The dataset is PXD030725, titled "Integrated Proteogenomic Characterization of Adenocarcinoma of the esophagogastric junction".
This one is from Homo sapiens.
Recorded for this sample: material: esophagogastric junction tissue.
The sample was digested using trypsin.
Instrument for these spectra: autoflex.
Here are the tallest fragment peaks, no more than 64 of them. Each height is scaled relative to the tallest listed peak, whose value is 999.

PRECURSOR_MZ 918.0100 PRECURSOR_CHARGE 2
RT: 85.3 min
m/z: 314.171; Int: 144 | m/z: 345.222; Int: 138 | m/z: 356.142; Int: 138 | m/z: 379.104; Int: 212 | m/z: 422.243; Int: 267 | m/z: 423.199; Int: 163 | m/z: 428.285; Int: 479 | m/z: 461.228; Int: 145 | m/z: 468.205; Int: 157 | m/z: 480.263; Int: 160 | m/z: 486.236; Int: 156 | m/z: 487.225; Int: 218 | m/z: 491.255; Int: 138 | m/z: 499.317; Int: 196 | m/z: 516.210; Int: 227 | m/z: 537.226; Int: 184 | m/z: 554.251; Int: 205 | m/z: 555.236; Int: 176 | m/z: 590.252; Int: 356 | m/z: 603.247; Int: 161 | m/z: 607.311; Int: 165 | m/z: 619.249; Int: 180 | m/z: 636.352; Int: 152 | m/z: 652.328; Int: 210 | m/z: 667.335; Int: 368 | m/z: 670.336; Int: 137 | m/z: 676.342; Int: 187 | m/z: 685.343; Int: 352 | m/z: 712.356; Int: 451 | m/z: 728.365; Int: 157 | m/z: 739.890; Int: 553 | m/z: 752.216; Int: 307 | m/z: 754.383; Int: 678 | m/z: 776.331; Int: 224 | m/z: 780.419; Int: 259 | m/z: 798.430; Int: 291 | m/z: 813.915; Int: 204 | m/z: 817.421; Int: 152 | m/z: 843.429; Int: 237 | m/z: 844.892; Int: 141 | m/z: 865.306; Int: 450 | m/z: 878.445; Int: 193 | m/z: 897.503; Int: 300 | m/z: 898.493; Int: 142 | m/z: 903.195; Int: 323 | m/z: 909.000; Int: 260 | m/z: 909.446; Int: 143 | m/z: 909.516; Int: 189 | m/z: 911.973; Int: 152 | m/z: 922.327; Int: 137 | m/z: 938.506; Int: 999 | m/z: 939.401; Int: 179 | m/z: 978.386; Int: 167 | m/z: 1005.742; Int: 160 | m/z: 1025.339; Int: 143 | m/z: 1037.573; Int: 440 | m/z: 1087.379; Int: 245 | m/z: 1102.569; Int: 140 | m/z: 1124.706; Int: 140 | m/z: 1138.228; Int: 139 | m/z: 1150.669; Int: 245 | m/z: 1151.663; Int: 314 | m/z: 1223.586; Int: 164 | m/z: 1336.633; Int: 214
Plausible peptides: {"QLNESIIVALFQGQFK": "very likely"}
Theoretical neutral mass: 1833.9989 Da
Bond coverage: 6 of 15
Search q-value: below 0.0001
Source protein: Ubiquitin carboxyl-terminal hydrolase 8 (USP8, P40818)
Fragment ions:
938.51  y8
754.38  y6
1037.57  y9
667.34  b6-H2O
685.34  b6
1151.66  y10 M+1
897.50  b8
798.43  b7
422.24  y3
909.00  prec-H2O(2+)
780.42  b7-H2O
1150.67  y10
554.25  b5-H2O
555.24  b5-NH3
607.31  y5
468.21  b4-NH3